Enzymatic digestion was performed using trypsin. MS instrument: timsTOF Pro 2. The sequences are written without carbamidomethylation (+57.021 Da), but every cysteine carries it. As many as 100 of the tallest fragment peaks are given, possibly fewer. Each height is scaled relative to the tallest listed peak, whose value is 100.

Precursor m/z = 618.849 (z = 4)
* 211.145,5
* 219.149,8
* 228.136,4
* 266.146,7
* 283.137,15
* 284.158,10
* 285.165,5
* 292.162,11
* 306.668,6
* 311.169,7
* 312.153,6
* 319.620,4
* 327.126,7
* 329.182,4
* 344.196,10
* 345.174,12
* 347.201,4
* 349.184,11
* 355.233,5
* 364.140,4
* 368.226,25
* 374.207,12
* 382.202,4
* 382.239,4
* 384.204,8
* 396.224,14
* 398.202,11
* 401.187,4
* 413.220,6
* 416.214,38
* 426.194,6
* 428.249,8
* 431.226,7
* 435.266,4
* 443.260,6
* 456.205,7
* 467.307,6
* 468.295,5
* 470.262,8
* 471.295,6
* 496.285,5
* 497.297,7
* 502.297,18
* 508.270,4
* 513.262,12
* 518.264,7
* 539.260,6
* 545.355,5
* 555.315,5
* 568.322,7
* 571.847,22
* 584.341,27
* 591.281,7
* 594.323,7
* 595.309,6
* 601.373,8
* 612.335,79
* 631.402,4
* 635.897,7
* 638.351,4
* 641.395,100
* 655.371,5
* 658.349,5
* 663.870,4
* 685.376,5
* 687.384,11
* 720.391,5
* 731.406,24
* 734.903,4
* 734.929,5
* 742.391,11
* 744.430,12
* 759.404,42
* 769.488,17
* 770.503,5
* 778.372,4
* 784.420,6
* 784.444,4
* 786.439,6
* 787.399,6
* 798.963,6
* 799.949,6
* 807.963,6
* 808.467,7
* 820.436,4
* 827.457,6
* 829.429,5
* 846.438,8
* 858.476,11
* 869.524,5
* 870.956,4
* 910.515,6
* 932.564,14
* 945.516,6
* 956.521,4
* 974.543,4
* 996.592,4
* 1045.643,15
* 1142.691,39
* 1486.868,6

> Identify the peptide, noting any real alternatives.
1. KAESPVFVQTDKPIYKPGQIVK (99%)

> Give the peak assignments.
internal-PI 211.15
internal-VQ 228.14
internal-PGQ 283.14
internal-SPV 284.16
b6²⁺ 306.67
b3-H2O 311.17
b3-NH3 312.15
b3 329.18
internal-PVF 344.20
internal-TDK 345.17
internal-PIY 374.21
internal-PGQI 396.22
b4-H2O 398.20
b4 416.21
internal-SPVF 431.23
y13³⁺ 496.29
b5 513.26
y10²⁺ 571.85
a6 584.34
b6-H2O 594.32
b6-NH3 595.31
b6 612.34
y11²⁺ 635.90
y6 641.40
a7 731.41
y13-H2O²⁺ 734.93
b7-NH3 742.39
b7 759.40
y7 769.49
y14-H2O²⁺ 798.96
y14²⁺ 807.96
y14²⁺ isotope 808.47
b8 858.48
y8 932.56
b17-NH3²⁺ 956.52
y9 1045.64
y10 1142.69
y13 1486.87

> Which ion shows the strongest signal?
What appears at m/z 641.395 is y6, namely the last 6 residues (PGQIVK), charge 1+.

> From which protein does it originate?
Pregnancy zone protein (Pzp, Q61838), residues 122 to 143 (shared; other genes: 1).

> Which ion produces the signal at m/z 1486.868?
It is y13 at m/z 1486.868: the last 13 residues (TDKPIYKPGQIVK), charge 1+.